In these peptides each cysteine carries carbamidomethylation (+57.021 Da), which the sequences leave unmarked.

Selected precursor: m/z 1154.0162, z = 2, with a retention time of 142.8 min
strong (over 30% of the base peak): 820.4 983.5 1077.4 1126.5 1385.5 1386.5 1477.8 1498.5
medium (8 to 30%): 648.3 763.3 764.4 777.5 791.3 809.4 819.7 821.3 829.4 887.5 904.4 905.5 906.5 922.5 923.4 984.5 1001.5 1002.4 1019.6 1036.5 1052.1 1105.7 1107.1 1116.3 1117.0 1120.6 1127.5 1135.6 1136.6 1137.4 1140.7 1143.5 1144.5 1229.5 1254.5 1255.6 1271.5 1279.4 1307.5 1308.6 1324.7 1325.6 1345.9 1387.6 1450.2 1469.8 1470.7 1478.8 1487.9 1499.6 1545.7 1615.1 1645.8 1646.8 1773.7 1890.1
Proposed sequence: GFTLDQFINQCYGN[Deamidated]TEDVGK
Confidence: 95%
Could also be: nothing close
Explained intensity: 60%
Bonds covered: 12 of 19
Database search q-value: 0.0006
Precursor neutral mass: 2306.018 Da
Residues the ladder does not order: G1-F2, L4-D5, T15-K20
Interpreted peaks:
y6 648.3
y7 763.3
y8 820.4
y9 983.5
y10 1143.5
y11 1271.5
y12 1385.5
y13 1498.5
y14 1645.8
y15 1773.7
y15++ 887.5
y17++ 1001.5
y18++ 1052.1
b7 809.4
b8 922.5
b9 1036.5
b11 1324.7
y10-NH3 1126.5
b8-H2O 904.4
b9-NH3 1019.6
b11-NH3 1307.5
b12-H2O 1469.8
b12-NH3 1470.7
a10 1136.6
y7 isotope 764.4
y8 isotope 821.3
b8 isotope 923.4
y9 isotope 984.5
y10-NH3 isotope 1127.5
y10 isotope 1144.5
b11-NH3 isotope 1308.6
y12 isotope 1386.5
y13 isotope 1499.6
y14 isotope 1646.8

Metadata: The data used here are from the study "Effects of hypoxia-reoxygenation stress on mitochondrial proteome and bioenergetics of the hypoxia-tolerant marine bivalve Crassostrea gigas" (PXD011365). Sampled organism(s): Magallana gigas. Conditions of this sample: material: gill mitochondria; extract: phosphoprotein-enriched mitochondrial proteins. Proteins were cut into peptides with trypsin. The experiment used CID for fragmentation. Fragment masses are of low resolution, good to about 0.5 m/z.